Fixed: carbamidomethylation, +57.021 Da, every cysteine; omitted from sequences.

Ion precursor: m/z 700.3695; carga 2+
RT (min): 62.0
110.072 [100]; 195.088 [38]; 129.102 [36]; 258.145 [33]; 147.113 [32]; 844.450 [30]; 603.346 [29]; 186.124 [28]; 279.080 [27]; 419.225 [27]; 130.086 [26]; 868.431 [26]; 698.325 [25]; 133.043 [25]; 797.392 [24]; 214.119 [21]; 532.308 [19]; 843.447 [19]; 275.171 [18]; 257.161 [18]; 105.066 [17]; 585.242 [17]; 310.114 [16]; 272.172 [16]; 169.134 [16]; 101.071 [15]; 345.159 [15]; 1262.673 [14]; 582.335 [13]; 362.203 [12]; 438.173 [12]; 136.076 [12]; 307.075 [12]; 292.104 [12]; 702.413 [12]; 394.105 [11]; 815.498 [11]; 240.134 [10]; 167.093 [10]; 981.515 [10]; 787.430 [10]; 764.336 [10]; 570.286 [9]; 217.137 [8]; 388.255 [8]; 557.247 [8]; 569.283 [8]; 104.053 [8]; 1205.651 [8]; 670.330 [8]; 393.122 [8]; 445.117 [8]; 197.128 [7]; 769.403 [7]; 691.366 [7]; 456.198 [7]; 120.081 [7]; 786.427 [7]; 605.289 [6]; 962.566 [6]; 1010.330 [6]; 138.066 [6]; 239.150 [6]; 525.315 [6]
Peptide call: HGDQFLVALGSQK (confidence 0.99)
Modified residues: none; Monoisotopic mass: 1398.7256 Da; Precursor mass error: -0.8 ppm; Explained intensity: 62%; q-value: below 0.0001; Order not shown by the fragments: none
Ion assignments:
y1: 147.113
y2: 275.171
y3: 362.203
y4: 419.225
y5: 532.308
y6: 603.346
y7: 702.413
y8: 815.498
y9: 962.566
y11: 1205.651
y12: 1262.673
b2: 195.088
b3: 310.114
b4: 438.173
b5: 585.242
b6: 698.325
b7: 797.392
b8: 868.431
b9: 981.515
y1-H2O: 129.102
y1-NH3: 130.086
y2-H2O: 257.161
y2-NH3: 258.145
b3-H2O: 292.104
a2: 167.093
a5: 557.247
a6: 670.330
a7: 769.403
p-H2O²⁺: 691.366
imm(Q): 101.071
imm(H): 110.072
imm(F): 120.081

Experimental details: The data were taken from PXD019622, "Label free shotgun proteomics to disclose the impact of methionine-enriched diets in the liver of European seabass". Material from Dicentrarchus labrax was analysed. Recorded for this sample: material: liver; time: 85 days of feeding. The digestion used trypsin. Data were collected on Q Exactive.